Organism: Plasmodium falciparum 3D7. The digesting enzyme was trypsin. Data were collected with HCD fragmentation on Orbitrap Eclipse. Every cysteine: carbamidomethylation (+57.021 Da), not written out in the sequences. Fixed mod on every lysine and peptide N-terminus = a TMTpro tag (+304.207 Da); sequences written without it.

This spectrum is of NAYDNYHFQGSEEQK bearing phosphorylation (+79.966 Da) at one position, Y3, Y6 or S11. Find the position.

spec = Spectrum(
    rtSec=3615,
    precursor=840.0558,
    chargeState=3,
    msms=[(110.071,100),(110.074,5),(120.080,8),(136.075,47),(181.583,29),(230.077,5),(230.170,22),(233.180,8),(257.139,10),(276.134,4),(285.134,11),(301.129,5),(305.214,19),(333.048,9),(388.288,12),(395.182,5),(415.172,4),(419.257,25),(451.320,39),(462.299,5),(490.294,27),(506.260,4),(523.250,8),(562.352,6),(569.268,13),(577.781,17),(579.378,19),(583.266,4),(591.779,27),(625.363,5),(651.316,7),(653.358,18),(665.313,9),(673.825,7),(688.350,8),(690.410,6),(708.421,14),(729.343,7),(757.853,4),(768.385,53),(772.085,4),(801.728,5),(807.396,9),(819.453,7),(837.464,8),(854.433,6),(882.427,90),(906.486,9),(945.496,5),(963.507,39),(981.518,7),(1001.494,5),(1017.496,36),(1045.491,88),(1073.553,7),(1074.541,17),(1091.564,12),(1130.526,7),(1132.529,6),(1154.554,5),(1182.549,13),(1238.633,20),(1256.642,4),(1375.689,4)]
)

S11 accounts for b7^2 at 591.779, b6 at 1045.491 and b7 at 1182.549, which Y6 cannot do. The ion evidence from b4 at 768.385, b5 at 882.427 and b6 at 1045.491 matches a modified S11 and not a modification on Y3. Site: S11. Peptide: NAYDNYHFQGS[Phospho]EEQK.

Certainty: 0.99
Marked peaks:
110.071  Imm-H
120.080  Imm-F
136.075  Imm-Y
230.077  DN internal
257.139  HF-28 internal
276.134  FQ internal
285.134  HF internal
301.129  YH internal
305.214  intact tag
415.172  NYH internal
419.257  b1
451.320  y1
462.299  a2
490.294  b2
562.352  y2-17
579.378  y2
583.266  b7-17^2
591.779  b7^2
625.363  a3
653.358  b3
665.313  b8^2
688.350  y9-98^2
690.410  y3-18
708.421  y3
729.343  b9^2
757.853  b10^2
768.385  b4
807.396  precursor-98^3
819.453  y4-18
837.464  y4
854.433  a5
882.427  b5
906.486  y5-98
963.507  y6-98
1017.496  a6
1045.491  b6
1091.564  y7-98
1154.554  a7
1182.549  b7
1238.633  y8-98
1375.689  y9-98